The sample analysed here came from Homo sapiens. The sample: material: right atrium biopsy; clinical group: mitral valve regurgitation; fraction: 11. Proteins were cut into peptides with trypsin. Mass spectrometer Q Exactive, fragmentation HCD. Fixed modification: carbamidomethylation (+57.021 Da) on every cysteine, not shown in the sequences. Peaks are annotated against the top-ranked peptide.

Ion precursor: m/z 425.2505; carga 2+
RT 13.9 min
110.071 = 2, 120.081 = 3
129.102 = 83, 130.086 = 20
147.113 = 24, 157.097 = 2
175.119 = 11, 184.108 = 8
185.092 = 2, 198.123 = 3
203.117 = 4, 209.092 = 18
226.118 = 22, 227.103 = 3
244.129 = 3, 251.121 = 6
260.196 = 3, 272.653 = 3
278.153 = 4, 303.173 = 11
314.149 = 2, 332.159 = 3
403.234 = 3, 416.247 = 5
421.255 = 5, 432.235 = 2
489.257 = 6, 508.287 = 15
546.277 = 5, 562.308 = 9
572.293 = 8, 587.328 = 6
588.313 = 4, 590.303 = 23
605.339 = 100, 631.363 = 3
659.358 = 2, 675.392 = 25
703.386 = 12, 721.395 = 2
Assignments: [(129.102, "y1-H2O"), (675.392, "a7"), (147.113, "y1"), (590.303, "b6"), (130.086, "y1-NH3"), (703.386, "b7"), (562.308, "a6"), (572.293, "b6-H2O"), (489.257, "b5"), (416.247, "parent-H2O(2+)"), (260.196, "y2"), (120.081, "Imm-F"), (432.235, "b4")]
Proposed peptide: RFGAGTLK 99%
Modified residues: none; Formula: C38H64N12O10; Calculated monoisotopic mass: 848.4868 Da; Error: -0.5 ppm; Intensity explained: 47%; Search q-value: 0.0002; Protein match: Rab-like protein 3 (RABL3, Q5HYI8); Protein positions: 224-231; Species: Homo sapiens; Order not shown by the fragments: R1-A4